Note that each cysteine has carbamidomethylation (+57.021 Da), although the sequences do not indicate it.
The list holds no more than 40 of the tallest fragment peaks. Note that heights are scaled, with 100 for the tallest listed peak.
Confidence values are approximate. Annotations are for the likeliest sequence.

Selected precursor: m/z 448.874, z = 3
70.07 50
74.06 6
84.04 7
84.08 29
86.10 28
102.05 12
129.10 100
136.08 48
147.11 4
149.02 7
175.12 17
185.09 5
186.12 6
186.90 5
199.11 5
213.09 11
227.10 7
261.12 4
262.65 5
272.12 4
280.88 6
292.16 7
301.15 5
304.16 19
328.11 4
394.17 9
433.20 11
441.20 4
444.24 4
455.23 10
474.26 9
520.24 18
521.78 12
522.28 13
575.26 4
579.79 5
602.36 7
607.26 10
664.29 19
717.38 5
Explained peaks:
y(1) 175.12
y(2) 304.16
y(3) 433.20
y(4) 520.24
y(5) 607.26
y(6) 664.29
b(2) 292.16
b(3) 455.23
imm(P) 70.07
imm(E-H2O) 84.04
imm(K-NH3) 84.08
imm(E) 102.05
imm(Y) 136.08
Putative IDs:
1. YKYPEGSSEER - very strong, 99%
Calculated mass: 1343.5994 Da; Matched intensity: 48%; Measured neutral mass: 1343.600 Da

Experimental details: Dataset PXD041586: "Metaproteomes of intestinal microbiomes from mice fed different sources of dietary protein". Conditions of this sample: strain: C57BL/6J; material: feces; treatment: 20% casein protein diet. The protease here was trypsin. Spectra were acquired by HCD fragmentation; the instrument was Q Exactive HF.